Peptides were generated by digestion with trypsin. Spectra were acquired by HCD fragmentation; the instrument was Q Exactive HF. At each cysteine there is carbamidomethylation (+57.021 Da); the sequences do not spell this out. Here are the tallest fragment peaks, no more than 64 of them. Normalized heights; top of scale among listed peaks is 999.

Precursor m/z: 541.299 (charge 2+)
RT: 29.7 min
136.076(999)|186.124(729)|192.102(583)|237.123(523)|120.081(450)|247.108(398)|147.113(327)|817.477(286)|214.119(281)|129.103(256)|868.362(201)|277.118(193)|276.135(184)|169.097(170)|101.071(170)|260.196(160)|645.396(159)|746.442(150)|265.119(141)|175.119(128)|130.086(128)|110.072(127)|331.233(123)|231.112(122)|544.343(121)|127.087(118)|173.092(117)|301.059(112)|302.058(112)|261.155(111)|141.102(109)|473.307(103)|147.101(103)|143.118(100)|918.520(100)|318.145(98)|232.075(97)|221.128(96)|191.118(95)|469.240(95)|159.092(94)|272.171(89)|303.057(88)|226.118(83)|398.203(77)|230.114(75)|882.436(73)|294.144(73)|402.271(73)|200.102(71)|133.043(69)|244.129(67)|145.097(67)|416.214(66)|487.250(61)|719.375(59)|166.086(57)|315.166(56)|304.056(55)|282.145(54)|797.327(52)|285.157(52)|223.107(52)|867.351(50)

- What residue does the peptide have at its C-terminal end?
  Lysine, symbol K.

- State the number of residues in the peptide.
  It contains 11 residues.

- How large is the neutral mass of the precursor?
  (m/z − 1.00728) × 2 = 1080.583 Da.

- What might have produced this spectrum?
  YTATTAAAALK
Confidence: almost certain
Competing matches: nothing close

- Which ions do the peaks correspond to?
  147.11: y1, 260.20: y2, 331.23: y3, 402.27: y4, 473.31: y5, 544.34: y6, 645.40: y7, 746.44: y8, 817.48: y9, 918.52: y10, 265.12: b2, 129.10: y1-H2O, 130.09: y1-NH3, 247.11: b2-H2O, 318.15: b3-H2O, 237.12: a2, 214.12: int. AAA, 226.12: int. TAA-H2O, 244.13: int. TAA, 285.16: int. AAAA, 315.17: int. TAAA, 136.08: imm. Y

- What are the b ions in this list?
  b2.

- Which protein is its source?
  Uncharacterized protein (CHLRE_15g636600v5, A0A2K3CWI5), residues 2323 to 2333.

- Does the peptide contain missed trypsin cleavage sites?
  None.